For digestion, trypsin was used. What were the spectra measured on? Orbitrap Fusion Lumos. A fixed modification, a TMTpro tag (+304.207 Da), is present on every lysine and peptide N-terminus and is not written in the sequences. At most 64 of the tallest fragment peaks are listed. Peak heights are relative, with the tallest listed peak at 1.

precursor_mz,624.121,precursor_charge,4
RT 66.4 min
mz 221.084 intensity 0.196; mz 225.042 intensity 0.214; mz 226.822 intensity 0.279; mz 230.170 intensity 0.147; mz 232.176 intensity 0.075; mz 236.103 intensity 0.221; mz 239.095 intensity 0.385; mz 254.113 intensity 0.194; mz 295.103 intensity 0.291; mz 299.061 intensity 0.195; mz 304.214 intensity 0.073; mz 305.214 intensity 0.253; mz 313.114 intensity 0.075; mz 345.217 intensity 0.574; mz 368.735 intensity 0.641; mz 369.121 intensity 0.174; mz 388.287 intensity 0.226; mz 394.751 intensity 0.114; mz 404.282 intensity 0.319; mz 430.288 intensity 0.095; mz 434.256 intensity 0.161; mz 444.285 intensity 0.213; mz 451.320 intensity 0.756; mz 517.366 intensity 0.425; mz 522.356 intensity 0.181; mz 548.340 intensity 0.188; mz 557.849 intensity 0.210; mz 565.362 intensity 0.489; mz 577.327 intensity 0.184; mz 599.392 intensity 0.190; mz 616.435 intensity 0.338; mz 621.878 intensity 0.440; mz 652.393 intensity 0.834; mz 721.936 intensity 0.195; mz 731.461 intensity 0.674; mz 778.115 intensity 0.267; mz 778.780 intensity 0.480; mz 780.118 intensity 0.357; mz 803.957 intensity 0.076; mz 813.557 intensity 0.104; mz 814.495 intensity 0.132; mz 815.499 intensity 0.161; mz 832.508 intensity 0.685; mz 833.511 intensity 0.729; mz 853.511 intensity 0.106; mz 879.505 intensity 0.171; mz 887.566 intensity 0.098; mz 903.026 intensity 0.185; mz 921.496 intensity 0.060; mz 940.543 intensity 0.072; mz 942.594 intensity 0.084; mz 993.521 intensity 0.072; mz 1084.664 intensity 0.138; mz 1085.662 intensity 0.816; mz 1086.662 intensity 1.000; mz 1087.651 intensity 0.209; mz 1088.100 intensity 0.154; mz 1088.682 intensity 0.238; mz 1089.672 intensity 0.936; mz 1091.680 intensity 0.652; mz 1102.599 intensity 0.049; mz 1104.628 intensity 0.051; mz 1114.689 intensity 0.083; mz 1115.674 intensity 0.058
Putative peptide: RIDVVINQVTISDERK 0.99
PTMs: only the fixed ones
Monoisotopic mass: 2492.4572 Da
Share of listed intensity explained: 22%
Bonds covered: 9 of 15
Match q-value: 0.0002
Neutral mass: 2492.455 Da
Matched peaks:
- 451.320: y1
- 304.214: y2++
- 368.735: y3++
- 803.957: y11++
- 903.026: y13++
- 345.217: b3++
- 394.751: b4++
- 887.566: b5
- 444.285: b5++
- 1114.689: b7
- 557.849: b7++
- 621.878: b8++
- 721.936: b10++
- 879.505: b13++
- 921.496: y5-NH3
- 305.214: cleaved tag